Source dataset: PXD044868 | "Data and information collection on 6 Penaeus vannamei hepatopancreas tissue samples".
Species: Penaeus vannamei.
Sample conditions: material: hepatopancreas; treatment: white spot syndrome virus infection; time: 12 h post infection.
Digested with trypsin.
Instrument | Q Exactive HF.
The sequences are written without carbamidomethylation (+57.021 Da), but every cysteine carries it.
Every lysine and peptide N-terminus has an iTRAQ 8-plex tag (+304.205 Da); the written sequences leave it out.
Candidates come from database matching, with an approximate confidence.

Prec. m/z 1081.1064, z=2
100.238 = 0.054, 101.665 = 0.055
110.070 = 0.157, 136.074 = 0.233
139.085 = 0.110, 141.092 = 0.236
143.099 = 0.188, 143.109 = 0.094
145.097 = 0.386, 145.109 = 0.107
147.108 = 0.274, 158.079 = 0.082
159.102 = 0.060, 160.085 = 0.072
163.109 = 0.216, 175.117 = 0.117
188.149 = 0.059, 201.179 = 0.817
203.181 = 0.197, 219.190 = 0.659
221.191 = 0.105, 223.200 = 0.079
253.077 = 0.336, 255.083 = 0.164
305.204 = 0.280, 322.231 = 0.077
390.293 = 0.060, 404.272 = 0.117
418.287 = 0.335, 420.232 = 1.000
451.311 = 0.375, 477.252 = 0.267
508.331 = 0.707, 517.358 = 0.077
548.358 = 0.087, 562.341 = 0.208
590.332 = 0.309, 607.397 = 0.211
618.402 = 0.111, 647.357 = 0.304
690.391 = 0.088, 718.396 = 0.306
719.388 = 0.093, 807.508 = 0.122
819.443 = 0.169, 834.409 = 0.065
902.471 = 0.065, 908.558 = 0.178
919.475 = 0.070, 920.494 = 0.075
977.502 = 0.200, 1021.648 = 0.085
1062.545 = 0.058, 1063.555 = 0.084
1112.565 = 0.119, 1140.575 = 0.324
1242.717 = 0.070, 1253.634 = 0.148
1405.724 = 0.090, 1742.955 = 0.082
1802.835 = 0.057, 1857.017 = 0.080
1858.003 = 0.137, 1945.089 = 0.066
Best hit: DGLGATTGYITSLVGK (confidence 90%)
Modifications: only the fixed ones | Elemental formula: C82[13C]14H161N23[15N]2O30 | Matched intensity: 44% | Bonds covered: 14 of 15 | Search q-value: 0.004 | Protein match: Vitelline membrane outer layer 1-like protein (C7M84_016061, A0A423SP77) | Protein positions: 75-90 | Neutral mass: 2160.198 Da | Order not shown by the fragments: S12-L13
Assignments: 451.31: y1 +K; 508.33: y2 +G; 607.40: y3 +V; 807.51: y5 +SL; 908.56: y6 +T; 1021.65: y7 +I; 420.23: b1 +D; 477.25: b2 +G; 590.33: b3 +L; 647.36: b4 +G; 718.40: b5 +A; 819.44: b6 +T; 920.49: b7 +T; 977.50: b8 +G; 1140.58: b9 +Y; 1253.63: b10 +I; 902.47: b7-H2O; 562.34: a3; 1112.57: a9; 136.07: immonium Y